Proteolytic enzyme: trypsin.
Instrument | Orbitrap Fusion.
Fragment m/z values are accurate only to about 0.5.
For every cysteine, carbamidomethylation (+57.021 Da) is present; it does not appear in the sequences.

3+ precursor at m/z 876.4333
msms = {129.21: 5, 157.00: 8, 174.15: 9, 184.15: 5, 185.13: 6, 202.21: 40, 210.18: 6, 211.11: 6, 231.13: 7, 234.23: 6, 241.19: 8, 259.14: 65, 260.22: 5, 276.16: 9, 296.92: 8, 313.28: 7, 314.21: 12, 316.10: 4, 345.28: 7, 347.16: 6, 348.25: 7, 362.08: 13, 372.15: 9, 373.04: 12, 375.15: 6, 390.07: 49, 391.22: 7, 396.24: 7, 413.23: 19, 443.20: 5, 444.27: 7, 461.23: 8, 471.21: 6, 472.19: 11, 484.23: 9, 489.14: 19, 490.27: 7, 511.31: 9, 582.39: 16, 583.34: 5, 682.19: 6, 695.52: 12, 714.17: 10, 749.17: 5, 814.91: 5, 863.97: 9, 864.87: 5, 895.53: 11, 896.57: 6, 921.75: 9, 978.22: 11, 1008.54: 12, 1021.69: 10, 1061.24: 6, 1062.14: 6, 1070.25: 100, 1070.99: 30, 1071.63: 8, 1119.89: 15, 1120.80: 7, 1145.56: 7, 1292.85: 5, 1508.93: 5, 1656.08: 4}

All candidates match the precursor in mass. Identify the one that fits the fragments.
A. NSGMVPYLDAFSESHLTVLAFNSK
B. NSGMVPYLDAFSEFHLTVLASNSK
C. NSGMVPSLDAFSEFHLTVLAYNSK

Candidate C.

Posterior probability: 0.99
Annotation: 1070.25 = y19++, 259.14 = b3, 390.07 = b4, 202.21 = b2, 489.14 = b5, 582.39 = y5, 1119.89 = y20++, 362.08 = a4, 373.04 = b4-NH3, 695.52 = y6, 1008.54 = y9, 472.19 = b5-NH3, 895.53 = y8, 978.22 = y17++, 1021.69 = y18++, 714.17 = y19+++, 174.15 = a2, 511.31 = y4, 863.97 = y15++, 921.75 = y16++, 372.15 = b4-H2O, 241.19 = b3-H2O, 461.23 = a5, 348.25 = y3, 391.22 = b4 isotope, 1145.56 = y10, 490.27 = b5 isotope, 231.13 = a3, 471.21 = b5-H2O, 185.13 = b2-NH3, 896.57 = y8 isotope, 234.23 = y2, 1061.24 = y19-H2O++, 129.21 = y1-H2O, 1508.93 = y13, 583.34 = y5 isotope, 1292.85 = y11, 184.15 = b2-H2O, 1656.08 = y14